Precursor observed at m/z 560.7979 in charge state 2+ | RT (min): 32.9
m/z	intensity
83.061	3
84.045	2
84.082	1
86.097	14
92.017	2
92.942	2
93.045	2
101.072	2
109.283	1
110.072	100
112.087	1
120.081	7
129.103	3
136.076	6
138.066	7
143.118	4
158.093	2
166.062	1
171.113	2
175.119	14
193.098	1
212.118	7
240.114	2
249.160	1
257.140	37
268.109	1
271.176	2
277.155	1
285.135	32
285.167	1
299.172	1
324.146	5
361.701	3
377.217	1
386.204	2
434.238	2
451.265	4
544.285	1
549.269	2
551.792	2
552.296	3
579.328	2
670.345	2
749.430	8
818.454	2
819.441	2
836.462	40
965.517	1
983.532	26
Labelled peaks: {"imm Q-NH3": 84.045, "imm L/I": 86.097, "imm Q": 101.072, "imm H": 110.072, "imm R-NH3": 112.087, "imm F": 120.081, "imm Y": 136.076, "internal GL-CO": 143.118, "y1-NH3": 158.093, "internal GL": 171.113, "y1": 175.119, "internal YL-CO": 249.160, "a2": 257.140, "y2-NH3": 271.176, "internal YL": 277.155, "b2": 285.135, "internal GLQ": 299.172, "internal SGLQ": 386.204, "y3-NH3": 434.238, "y3": 451.265, "parent-H2O++": 551.792, "parent-H2O++ isotope": 552.296, "y4": 579.328, "y6": 749.430, "y7-H2O": 818.454, "y7-NH3": 819.441, "y7": 836.462, "y8-H2O": 965.517, "y8": 983.532}
Call: HFSGLQYLR - confident, 99%
Modified residues: none
Molecular formula: C52H77N15O13
Matched intensity: 87%
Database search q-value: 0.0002

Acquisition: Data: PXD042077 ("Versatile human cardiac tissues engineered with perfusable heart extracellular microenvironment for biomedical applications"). Organism of origin: Sus scrofa domesticus. Protease: trypsin. Note that the data were acquired on Q Exactive HF with HCD fragmentation.